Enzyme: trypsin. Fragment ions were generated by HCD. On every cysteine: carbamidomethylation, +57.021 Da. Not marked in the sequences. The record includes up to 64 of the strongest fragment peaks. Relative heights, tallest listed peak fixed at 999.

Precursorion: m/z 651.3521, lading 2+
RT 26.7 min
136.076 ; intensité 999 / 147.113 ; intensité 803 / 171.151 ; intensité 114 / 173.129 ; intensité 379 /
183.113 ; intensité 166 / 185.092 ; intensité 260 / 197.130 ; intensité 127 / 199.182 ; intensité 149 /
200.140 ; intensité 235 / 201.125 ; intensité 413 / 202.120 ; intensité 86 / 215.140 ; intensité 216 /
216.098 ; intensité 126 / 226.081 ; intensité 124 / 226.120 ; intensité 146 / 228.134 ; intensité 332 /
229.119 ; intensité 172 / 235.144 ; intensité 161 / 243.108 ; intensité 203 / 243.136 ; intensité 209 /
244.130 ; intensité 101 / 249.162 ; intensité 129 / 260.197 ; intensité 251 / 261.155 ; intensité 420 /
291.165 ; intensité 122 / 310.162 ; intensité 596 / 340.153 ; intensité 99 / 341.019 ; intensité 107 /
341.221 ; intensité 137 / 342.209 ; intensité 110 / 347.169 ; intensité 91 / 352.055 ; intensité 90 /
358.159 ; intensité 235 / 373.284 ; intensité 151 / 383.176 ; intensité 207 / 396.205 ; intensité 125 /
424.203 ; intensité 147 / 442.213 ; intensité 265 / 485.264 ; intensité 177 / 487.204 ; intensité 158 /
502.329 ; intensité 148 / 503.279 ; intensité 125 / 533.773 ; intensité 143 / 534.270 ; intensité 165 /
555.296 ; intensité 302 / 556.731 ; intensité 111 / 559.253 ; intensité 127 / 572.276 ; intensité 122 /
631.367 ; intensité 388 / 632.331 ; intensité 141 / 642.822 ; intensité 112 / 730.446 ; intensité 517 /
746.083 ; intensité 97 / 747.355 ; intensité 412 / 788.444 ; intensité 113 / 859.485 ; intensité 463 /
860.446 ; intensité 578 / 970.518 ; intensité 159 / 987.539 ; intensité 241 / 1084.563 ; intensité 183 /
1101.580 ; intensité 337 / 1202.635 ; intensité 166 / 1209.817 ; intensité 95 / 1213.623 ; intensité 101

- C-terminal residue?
  Lysine, written K.

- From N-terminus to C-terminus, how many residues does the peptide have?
  Peptide length = 11 residues.

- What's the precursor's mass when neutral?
  Neutral mass = 2 × (m/z − 1.00728) = 1300.690 Da.

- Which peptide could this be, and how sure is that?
  VTNQEVEEIIK (confidence 99%)

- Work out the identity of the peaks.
  147.113 y_1, 173.129 a_2, 183.113 b_2-H2O, 201.125 b_2, 260.197 y_2, 373.284 y_3, 485.264 y_8-H2O++, 487.204 int(EVEE), 502.329 y_4, 572.276 b_5, 631.367 y_5, 730.446 y_6, 859.485 y_7, 970.518 y_8-NH3, 987.539 y_8, 1084.563 y_9-NH3, 1101.580 y_9, 1202.635 y_10

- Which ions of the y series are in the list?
  y1, y2, y3, y4, y5, y6, y7, y8, y9 and y10.